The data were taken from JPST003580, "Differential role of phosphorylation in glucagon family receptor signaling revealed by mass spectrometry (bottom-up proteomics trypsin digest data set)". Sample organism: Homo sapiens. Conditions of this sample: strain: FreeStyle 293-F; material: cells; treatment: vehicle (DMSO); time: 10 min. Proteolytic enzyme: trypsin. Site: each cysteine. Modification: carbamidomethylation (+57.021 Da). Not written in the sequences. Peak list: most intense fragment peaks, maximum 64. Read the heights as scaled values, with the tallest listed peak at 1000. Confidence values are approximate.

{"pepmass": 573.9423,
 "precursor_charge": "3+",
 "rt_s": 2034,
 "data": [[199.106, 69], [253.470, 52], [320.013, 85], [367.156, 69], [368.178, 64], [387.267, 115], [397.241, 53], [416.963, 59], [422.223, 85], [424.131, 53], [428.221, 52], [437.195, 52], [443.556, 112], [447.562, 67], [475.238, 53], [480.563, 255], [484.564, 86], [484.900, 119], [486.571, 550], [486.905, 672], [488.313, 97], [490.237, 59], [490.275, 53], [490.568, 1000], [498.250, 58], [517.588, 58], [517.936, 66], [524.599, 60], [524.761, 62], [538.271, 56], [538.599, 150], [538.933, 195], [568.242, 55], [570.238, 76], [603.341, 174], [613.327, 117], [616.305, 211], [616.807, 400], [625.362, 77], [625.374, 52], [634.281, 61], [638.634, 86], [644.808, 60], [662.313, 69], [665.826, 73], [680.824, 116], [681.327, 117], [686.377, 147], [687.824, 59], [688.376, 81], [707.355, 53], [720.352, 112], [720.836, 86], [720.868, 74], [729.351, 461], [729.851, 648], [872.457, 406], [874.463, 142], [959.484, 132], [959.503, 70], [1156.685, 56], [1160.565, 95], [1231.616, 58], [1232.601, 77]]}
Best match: unknown
Measured neutral mass: 1718.805 Da